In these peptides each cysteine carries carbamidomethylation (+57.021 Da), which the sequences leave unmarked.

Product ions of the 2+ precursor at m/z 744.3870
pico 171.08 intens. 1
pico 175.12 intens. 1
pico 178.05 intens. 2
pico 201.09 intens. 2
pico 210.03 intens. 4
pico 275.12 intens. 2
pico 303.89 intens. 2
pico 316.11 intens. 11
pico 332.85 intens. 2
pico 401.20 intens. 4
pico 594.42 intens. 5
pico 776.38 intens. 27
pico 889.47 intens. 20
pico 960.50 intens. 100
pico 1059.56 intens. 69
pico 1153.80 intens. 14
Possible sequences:
  AEDIVAINTESAVR | high
Precursor mass error: -2.2 ppm
Bonds covered: 7 of 13
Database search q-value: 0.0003
Order not shown by the fragments: A1-E2, N8-V13
Annotated peaks: y_1 = 175.12, b_2 = 201.09, b_3 = 316.11, y_7 = 776.38, y_8 = 889.47, y_9 = 960.50, y_10 = 1059.56

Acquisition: Digested with trypsin. Spectrometer: Q Exactive.